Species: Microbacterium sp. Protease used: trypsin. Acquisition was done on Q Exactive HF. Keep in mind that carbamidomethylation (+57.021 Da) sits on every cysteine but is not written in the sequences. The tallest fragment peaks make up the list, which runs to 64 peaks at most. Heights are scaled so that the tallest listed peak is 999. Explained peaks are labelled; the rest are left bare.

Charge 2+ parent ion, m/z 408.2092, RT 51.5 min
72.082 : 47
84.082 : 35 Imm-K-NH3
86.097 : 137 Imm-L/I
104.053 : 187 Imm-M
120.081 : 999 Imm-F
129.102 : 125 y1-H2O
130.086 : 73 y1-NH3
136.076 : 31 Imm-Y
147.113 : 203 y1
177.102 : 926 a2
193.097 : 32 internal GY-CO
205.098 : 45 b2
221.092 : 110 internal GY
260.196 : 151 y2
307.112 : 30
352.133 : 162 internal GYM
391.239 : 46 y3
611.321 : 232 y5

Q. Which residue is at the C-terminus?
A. K, lysine.

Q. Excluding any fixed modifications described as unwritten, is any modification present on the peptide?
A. No, nothing to report.

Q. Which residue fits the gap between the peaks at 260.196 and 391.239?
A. The spacing of 131.043 matches methionine (M), whose residue mass is 131.040.

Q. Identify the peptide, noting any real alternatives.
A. GFGYMLK, 0.99

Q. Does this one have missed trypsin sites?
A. Count: 0.

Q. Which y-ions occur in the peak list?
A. y1, y2, y3 and y5.

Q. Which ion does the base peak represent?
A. m/z 120.081 is identified as Imm-F, representing the immonium ion of phenylalanine.

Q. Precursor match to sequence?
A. Calculation gives m/z 408.2096, hence an error of -1.1 ppm.